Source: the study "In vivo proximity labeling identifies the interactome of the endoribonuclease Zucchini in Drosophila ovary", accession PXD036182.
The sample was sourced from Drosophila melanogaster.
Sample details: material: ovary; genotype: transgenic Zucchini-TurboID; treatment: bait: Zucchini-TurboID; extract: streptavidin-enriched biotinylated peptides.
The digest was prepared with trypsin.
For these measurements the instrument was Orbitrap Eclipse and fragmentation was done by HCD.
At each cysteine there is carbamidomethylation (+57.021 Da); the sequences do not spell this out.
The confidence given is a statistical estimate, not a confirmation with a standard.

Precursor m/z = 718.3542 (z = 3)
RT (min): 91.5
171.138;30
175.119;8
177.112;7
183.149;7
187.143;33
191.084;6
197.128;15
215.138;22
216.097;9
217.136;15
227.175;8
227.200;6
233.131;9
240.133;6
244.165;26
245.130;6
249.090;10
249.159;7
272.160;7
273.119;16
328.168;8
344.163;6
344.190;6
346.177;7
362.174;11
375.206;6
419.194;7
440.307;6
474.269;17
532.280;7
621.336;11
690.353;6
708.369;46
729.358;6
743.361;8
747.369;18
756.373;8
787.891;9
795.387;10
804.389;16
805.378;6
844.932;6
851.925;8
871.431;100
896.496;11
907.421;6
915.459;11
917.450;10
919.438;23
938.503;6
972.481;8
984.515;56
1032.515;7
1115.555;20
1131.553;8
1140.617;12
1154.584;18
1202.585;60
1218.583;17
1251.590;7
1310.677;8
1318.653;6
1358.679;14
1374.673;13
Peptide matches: no reliable match
Neutral mass: 2152.041 Da